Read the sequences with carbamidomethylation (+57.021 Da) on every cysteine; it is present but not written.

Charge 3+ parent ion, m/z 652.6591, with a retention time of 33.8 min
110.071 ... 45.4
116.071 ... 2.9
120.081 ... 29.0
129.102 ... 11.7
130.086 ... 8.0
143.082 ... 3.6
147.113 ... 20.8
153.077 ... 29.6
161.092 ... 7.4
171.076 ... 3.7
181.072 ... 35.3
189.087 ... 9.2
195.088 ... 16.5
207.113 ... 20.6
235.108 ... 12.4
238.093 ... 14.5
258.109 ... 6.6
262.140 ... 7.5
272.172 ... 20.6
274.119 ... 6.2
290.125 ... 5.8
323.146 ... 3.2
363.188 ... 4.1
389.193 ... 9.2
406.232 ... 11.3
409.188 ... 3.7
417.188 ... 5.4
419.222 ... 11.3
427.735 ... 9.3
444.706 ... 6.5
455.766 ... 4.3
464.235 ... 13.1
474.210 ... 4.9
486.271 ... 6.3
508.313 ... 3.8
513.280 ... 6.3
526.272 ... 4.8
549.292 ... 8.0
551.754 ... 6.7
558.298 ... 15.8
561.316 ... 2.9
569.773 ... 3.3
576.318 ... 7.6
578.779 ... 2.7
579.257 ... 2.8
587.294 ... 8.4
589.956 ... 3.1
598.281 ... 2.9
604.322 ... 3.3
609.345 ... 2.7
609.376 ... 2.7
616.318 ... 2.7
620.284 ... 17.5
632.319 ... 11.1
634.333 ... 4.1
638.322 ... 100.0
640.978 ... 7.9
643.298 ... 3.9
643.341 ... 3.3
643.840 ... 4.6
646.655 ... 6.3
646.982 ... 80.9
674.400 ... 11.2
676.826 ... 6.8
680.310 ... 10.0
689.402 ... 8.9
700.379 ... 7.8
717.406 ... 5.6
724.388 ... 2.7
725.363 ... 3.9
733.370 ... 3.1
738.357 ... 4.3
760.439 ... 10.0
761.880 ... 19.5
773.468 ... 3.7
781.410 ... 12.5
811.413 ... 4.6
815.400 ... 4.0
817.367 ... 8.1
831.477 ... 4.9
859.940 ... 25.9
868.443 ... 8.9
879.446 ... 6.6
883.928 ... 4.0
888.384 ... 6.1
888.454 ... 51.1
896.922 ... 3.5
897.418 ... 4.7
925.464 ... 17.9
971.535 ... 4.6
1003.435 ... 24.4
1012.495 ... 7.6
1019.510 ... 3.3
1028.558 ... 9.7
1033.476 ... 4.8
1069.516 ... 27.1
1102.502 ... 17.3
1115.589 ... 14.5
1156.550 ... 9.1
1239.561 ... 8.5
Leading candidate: [+43.0058]-HGPVGLLHVDAHTDTTDK
Certainty: 0.99
Modifications: carbamylation on the N-terminus | Monoisotopic mass: 1954.9497 Da | Explained intensity: 46% | Bond coverage: 17 of 17 | Source protein: Guanidino acid hydrolase, mitochondrial (AGMAT, Q9BSE5) | Location: 176-193 | Neutral mass: 1954.955 Da
Peak labels: 147.11 y1; 262.14 y2; 363.19 y3; 464.24 y4; 579.26 y5; 680.31 y6; 817.37 y7; 409.19 y7²⁺; 444.71 y8²⁺; 1003.44 y9; 1102.50 y10; 551.75 y10²⁺; 1239.56 y11; 620.28 y11²⁺; 676.83 y12²⁺; 733.37 y13²⁺; 761.88 y14²⁺; 811.41 y15²⁺; 859.94 y16²⁺; 888.45 y17²⁺; 181.07 b1; 238.09 b2; 604.32 b6; 717.41 b7; 427.74 b8²⁺; 129.10 y1-H2O; 130.09 y1-NH3; 879.45 y17-H2O²⁺; 153.08 a1; 646.66 precursor-H2O³⁺; 646.98 precursor-NH3³⁺; 110.07 Imm-H

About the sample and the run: This one is from Homo sapiens. Sample conditions: clinical group: histologically normal; time: adult; material: kidney; extract: basic reversed-phase peptide fractionation; method: basic reversed-phase fractionation, LTQ Orbitrap Velos; fraction: 10. Proteolysis was carried out with trypsin. Peptides were fragmented with HCD.